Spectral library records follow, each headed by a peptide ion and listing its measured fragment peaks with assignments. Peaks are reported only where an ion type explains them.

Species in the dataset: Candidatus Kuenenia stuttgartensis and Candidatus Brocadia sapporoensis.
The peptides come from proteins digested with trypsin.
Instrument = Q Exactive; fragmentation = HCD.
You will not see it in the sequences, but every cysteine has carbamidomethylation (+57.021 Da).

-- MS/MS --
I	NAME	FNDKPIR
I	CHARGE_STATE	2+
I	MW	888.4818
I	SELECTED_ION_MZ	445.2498
n,m/z (Th),Abundance,Ion
1,70.066,75,immonium P
2,84.082,348,immonium K-NH3
3,86.097,281,immonium L/I
4,87.056,30,immonium N
5,112.088,31,immonium R-NH3
6,120.081,999,immonium F
7,158.093,26,y1-NH3
8,175.120,208,y1
9,244.130,32,int. DK
10,245.093,55,b2-NH3
11,262.120,62,b2
12,314.694,41,y5^2
13,363.202,54,y6-NH3^2
14,368.231,38,y3-NH3
15,371.715,110,y6^2
16,385.257,362,y3
17,513.353,195,y4
18,628.380,131,y5
19,725.396,41,y6-NH3
20,742.425,58,y6
Estimated confidence: almost certain

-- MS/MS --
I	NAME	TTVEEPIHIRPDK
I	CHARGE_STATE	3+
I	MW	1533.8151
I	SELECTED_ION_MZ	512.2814
n,m/z (Th),Abundance,Ion
1,110.072,281,immonium H
2,129.103,164,y1-H2O
3,130.087,999,y1-NH3
4,147.113,85,y1
5,173.129,413,int. TV-CO
6,175.108,736,a2
7,183.114,78,int. TV-H2O
8,185.093,306,b2-H2O
9,201.124,437,int. TV
10,203.103,409,b2
11,229.119,447,int. VE
12,231.098,122,int. EE-CO
13,241.082,83,int. EE-H2O
14,259.093,144,int. EE
15,284.162,93,b3-H2O
16,359.195,125,y3
17,383.223,374,y6^2
18,488.292,517,y8^2
19,515.296,204,y4
20,543.808,241,y9-H2O^2
21,608.330,185,y10-H2O^2
22,628.380,294,y5
23,637.345,100,b11^2
24,666.870,143,y11^2
25,765.439,462,y6
26,878.523,81,y7
27,975.576,425,y8
28,1104.622,84,y9
Estimated confidence: almost certain

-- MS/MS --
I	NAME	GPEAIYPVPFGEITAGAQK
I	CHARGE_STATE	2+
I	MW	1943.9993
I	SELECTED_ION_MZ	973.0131
n,m/z (Th),Abundance,Ion
1,136.076,735,immonium Y
2,147.113,274,y1
3,155.082,494,b2
4,169.134,250,int. PV-CO
5,197.129,255,int. PV
6,199.109,289,int. PE-CO
7,201.088,392,int. EA
8,227.104,368,int. PE
9,256.130,194,a3
10,284.125,689,b3
11,298.141,525,int. PEA
12,327.167,247,a4
13,355.163,999,b4
14,431.193,283,int. PFGE
15,440.251,459,a5
16,468.248,237,b5
17,474.271,214,y5
18,544.279,227,int. PFGEI
19,575.324,365,y6
20,627.317,196,int. PVPFGE
21,688.400,220,y7
22,1118.589,995,y11
23,1314.705,884,y13
24,1477.770,370,y14
Estimated confidence: almost certain

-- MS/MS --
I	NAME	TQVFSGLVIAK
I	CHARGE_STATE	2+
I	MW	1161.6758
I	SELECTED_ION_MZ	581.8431
n,m/z (Th),Abundance,Ion
1,120.081,164,immonium F
2,129.102,109,y1-H2O
3,130.086,63,y1-NH3
4,147.112,114,y1
5,200.139,72,y2-H2O
6,202.118,63,a2
7,212.102,91,b2-H2O
8,213.086,35,b2-NH3
9,213.159,42,int. LV
10,218.149,183,y2
11,230.113,999,b2
12,258.144,128,int. SGL
13,270.180,63,int. GLV
14,274.118,40,int. FSG-H2O
15,292.128,54,int. FSG
16,329.181,132,b3
17,331.233,216,y3
18,357.212,202,int. SGLV
19,405.212,119,int. FSGL
20,430.301,112,y4
21,600.406,72,y6
22,687.438,163,y7
23,834.506,197,y8
24,933.574,168,y9
Estimated confidence: almost certain

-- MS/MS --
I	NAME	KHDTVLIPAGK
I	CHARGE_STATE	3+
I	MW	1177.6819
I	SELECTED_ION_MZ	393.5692
n,m/z (Th),Abundance,Ion
1,84.082,272,immonium K-NH3
2,86.097,999,immonium L/I
3,110.072,156,immonium H
4,129.103,312,y1-H2O
5,130.087,85,y1-NH3
6,141.103,121,int. PA-CO
7,147.113,123,y1
8,169.098,104,int. PA
9,186.124,90,y2-H2O
10,186.617,188,y4^2
11,204.135,347,y2
12,226.119,86,int. PAG
13,253.094,41,int. HD
14,266.162,91,b2
15,275.172,221,y3
16,354.214,46,y4-H2O
17,372.225,573,y4
18,381.191,35,b3
19,485.310,56,y5
20,563.296,41,b5-H2O
21,581.307,85,b5
22,666.396,31,a6
23,676.382,53,b6-H2O
24,694.390,135,b6
Estimated confidence: almost certain